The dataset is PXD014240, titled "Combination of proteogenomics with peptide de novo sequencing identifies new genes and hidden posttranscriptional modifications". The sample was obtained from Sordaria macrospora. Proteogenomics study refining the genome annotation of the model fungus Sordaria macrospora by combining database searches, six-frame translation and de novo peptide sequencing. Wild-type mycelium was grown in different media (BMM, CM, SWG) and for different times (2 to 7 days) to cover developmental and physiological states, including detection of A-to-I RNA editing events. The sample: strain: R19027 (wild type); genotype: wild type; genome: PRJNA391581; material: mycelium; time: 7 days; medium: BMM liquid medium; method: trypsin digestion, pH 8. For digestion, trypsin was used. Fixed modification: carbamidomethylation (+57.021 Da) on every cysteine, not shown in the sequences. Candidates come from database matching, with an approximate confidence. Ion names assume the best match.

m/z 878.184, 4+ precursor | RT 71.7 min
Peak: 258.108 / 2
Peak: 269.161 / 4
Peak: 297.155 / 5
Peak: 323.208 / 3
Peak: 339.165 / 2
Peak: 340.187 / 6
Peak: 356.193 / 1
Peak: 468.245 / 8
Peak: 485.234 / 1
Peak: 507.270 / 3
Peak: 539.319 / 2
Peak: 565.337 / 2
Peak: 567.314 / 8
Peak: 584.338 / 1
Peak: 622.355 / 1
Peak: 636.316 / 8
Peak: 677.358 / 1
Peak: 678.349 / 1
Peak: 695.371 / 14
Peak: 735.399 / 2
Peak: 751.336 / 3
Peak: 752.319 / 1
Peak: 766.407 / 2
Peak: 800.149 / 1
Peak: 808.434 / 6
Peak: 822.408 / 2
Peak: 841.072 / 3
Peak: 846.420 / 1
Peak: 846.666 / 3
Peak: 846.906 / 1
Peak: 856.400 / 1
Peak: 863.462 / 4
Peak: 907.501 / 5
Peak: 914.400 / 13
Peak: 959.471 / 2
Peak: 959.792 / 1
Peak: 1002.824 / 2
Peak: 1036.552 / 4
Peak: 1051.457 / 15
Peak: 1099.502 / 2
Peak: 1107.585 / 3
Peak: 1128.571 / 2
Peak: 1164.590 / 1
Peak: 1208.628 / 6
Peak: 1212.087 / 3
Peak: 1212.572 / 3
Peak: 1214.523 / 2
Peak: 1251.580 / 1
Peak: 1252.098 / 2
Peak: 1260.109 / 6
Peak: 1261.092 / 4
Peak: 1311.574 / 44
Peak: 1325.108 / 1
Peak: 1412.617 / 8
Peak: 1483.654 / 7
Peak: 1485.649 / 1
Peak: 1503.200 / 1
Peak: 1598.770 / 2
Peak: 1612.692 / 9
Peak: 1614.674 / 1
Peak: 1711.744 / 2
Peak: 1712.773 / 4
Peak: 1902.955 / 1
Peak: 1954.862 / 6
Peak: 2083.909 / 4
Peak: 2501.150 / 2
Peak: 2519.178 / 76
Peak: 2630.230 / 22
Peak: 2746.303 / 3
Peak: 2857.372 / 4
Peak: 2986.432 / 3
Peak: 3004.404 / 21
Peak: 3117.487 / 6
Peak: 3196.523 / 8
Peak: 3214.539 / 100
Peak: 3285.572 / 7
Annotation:
507.270	y4
636.316	y5 +E
751.336	y6 +D
914.400	y7 +Y
1051.457	y8 +H
1214.523	y9 +Y
1311.574	y10 +P
1412.617	y11 +T
1483.654	y12 +A
1612.692	y13 +E
1711.744	y14 +V
856.400	y14++
1954.862	y16 +GW
2083.909	y17 +E
2519.178	y21
1260.109	y21++
2746.303	y23 +VQ
297.155	b4
863.462	b9
2501.150	y21-H2O
1251.580	y21-NH3++
2630.230	y22-NH3
3196.523	y27-NH3
1598.770	y27-NH3++
846.420	b9-NH3
2857.372	b26-NH3
2986.432	b27-NH3
269.161	a4
258.108	int(EQ)
323.208	int(PPK)
340.187	int(PIE)
356.193	int(QVQ)
468.245	int(PIEQ)
485.234	int(EQVQ)
565.337	int(PPKLE)
567.314	int(PIEQV)
622.355	int(PPKLEG)
695.371	int(PIEQVQ)
Potential peptides:
* GAPAPIEQVQPPKLEGWVEATPYHYDEFANR [firm]
Formula: C161H233N41O48
Explained intensity: 59%
Backbone bonds with an ion: 17 of 30
Source protein: RNA helicase (SMACR_05246, A0A8S8ZUH8)
Taxon: Sordaria macrospora
Order not fixed by the main ion series: G1-A4, P5-Q8, P11-L14, G16-W17, F28-R31